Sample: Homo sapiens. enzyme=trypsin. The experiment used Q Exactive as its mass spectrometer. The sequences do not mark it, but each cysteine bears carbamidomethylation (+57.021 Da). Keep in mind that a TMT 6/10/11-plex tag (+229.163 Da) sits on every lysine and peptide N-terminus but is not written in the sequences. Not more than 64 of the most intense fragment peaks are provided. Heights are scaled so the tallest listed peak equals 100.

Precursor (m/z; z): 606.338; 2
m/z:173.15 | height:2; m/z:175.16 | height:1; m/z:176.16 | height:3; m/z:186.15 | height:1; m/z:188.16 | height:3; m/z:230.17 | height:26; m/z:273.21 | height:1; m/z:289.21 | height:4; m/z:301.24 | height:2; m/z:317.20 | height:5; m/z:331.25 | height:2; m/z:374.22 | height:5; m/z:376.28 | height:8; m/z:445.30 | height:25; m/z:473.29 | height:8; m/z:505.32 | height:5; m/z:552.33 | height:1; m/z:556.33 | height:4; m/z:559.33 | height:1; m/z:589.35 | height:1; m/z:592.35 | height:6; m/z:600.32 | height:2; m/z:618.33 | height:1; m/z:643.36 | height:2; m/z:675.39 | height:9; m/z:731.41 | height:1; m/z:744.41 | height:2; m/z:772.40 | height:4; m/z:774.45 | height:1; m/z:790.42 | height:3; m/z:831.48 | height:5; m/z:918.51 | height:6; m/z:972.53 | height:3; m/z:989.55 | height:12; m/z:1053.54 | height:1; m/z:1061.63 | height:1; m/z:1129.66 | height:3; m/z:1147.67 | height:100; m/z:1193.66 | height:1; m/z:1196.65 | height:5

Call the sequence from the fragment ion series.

The precursor sits at m/z 606.338 with charge 2+, so the neutral mass is 1210.661 Da.

y series read C-terminus first; origin at water plus a proton (19.018):
y1 376.28: +357.26 = K(+229.16)
y2 505.32: +129.04 = E
y3 592.35: +87.03 = S
Difference between MH+ and the last y ion: 619.32 = a gap, left open

Series: b; read from: N-terminus; start: a proton (1.007):
b1 317.20: +316.19 = S with the terminal +229.16
b2 374.22: +57.02 = G
b3 473.29: +99.07 = V

The complement of y 592.35 lies 147.04 from b 473.29: M(+15.99)

So the match is SGVM[Oxidation]SEK, and its mass works out to 1210.663 Da.

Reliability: firm, 99%
Peaks accounted for:
* 230.17 = intact tag
* 289.21 = a1
* 317.20 = b1
* 374.22 = b2
* 376.28 = y1
* 445.30 = a3
* 473.29 = b3
* 505.32 = y2
* 556.33 = b4-CH4SO
* 592.35 = y3
* 643.36 = b5-CH4SO
* 675.39 = y4-CH4SO
* 772.40 = b6-CH4SO
* 774.45 = y5-CH4SO
* 831.48 = y6-CH4SO